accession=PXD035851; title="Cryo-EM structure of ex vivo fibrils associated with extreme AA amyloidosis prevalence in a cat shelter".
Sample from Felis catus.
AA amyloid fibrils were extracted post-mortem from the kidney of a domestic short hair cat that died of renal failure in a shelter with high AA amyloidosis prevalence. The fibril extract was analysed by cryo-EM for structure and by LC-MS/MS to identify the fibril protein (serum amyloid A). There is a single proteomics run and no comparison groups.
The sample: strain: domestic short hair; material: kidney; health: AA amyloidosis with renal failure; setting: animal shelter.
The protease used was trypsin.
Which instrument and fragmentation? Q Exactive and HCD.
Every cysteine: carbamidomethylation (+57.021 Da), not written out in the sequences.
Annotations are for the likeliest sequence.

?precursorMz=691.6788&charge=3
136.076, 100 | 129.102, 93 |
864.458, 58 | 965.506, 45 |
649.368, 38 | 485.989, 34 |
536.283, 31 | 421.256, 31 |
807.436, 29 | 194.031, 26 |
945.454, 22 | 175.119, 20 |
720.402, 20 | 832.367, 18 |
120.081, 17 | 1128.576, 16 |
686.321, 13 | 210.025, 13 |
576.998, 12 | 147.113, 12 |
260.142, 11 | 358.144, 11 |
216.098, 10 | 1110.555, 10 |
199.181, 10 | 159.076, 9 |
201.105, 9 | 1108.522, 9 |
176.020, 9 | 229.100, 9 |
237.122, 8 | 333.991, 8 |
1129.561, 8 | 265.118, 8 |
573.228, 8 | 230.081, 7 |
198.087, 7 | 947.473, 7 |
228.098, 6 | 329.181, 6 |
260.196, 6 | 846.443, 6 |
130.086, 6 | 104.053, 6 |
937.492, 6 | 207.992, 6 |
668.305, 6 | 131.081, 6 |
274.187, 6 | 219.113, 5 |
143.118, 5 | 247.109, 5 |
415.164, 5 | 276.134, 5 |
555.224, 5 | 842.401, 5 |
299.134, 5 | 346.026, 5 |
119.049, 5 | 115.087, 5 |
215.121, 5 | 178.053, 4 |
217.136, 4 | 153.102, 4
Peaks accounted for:
* 104.05 = M immonium
* 120.08 = F immonium
* 131.08 = int. SA-CO
* 136.08 = Y immonium
* 159.08 = int. SA
* 175.12 = y1
* 198.09 = int. GSA-H2O
* 201.11 = int. PM-CO
* 216.10 = int. GSA
* 229.10 = int. PM
* 237.12 = int. YT-CO
* 247.11 = int. YT-H2O
* 260.14 = b2
* 265.12 = int. YT
* 274.19 = y2
* 329.18 = int. GSAL
* 358.14 = int. PME
* 415.16 = int. PMEG
* 421.26 = y3
* 536.28 = y4
* 649.37 = y5
* 668.31 = b13-H2O++
* 720.40 = y6
* 807.44 = y7
* 832.37 = b8
* 846.44 = y8-H2O
* 864.46 = y8
* 945.45 = b9
* 965.51 = y9
* 1108.52 = b10
* 1110.56 = y10-H2O
* 1128.58 = y10
Plausible peptides:
#1 MKPMEGSALYTGSALDFVR 99%
Modified residues: none
Elemental formula: C91H145N23O28S2
Cleavages seen: 12 of 18
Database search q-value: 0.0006
Protein match: Collagen type VI alpha 3 chain (COL6A3, A0ABI7X184)
Precursor neutral mass: 2072.015 Da